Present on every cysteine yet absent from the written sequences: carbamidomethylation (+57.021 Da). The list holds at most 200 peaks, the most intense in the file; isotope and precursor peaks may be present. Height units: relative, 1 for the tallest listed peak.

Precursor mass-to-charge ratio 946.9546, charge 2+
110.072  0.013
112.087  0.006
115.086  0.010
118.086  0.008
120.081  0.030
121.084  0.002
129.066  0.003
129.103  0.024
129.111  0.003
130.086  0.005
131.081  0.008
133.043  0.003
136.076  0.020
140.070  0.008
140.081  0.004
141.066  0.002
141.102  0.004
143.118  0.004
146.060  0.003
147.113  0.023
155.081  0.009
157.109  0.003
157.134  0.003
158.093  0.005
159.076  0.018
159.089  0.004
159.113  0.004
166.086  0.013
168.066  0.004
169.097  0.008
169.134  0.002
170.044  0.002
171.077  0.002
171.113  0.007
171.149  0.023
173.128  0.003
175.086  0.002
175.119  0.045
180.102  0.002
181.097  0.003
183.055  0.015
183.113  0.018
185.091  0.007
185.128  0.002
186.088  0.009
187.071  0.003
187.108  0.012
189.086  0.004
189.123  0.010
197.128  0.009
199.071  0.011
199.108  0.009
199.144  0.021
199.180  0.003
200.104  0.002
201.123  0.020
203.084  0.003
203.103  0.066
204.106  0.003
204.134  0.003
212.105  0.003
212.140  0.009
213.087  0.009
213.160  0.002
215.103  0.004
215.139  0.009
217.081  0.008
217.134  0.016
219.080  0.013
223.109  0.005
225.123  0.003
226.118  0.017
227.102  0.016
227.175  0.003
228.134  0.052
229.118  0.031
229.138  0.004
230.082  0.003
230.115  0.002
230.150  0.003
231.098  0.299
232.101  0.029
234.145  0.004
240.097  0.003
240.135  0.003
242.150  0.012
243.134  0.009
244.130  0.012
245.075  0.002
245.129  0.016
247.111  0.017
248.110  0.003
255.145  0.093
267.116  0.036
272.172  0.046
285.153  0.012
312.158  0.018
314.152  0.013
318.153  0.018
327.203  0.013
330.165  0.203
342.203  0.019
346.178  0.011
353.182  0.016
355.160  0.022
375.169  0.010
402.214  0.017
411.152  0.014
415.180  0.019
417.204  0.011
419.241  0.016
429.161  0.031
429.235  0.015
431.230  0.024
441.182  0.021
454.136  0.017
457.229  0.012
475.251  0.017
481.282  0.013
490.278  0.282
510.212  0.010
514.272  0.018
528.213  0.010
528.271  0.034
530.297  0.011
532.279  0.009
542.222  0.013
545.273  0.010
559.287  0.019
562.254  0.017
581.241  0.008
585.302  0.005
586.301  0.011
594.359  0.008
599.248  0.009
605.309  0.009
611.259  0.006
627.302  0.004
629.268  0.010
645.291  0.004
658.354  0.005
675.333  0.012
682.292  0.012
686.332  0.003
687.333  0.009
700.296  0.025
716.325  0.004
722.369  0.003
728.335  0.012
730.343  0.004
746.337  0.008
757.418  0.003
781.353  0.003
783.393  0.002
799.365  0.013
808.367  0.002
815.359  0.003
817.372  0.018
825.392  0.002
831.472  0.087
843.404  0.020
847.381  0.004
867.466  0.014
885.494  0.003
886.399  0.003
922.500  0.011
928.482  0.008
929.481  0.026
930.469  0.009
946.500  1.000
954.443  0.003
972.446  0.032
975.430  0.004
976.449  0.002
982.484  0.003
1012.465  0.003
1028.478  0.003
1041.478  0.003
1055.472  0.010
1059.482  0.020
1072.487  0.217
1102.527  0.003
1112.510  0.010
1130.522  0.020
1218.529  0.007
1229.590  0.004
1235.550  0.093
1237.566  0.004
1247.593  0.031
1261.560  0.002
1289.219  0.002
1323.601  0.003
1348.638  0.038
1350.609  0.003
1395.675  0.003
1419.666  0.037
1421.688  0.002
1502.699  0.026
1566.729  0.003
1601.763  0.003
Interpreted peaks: y(1) +R = 175.119, y(6) = 847.381, y(7) +Q = 975.430, y(8) +P = 1072.487, y(9) +Y = 1235.550, y(10) +L = 1348.638, y(11) +A = 1419.666, b(2) +GA = 129.066, b(3) +V = 228.134, b(4) +V = 327.203, b(6) +M[+15.9949]A = 545.273, b(7) +L = 658.354, y(1)-H2O = 157.109, y(1)-NH3 = 158.093, y(9)-NH3 = 1218.529, y(12)-CH4SO = 1502.699, b(7)-CH4SO = 594.359, immonium R-NH3 = 112.087, immonium F = 120.081, immonium C(cam) = 133.043, immonium Y = 136.076, immonium F M+1 = 121.084, b(3) M+1 = 229.138
Ranking:
- GAVVM[+15.9949]ALYPQTTCFYR	90%
Modified residues: oxidation on M5 | Molecular formula: C85H129N21O24S2 | Theoretical neutral mass: 1891.8961 Da | Intensity explained: 14% | Bonds covered: 10 of 15 | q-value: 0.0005 | Neutral mass: 1891.895 Da | Residues whose order the peaks leave open: G1-A2, T11-Y15

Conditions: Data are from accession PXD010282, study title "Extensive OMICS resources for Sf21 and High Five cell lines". The study covers Spodoptera frugiperda and Trichoplusia ni. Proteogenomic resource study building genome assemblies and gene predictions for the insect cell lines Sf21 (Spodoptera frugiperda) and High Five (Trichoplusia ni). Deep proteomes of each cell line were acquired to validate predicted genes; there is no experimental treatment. enzyme=trypsin. Fragments with a clear isotope pattern were recalculated as singly charged ions.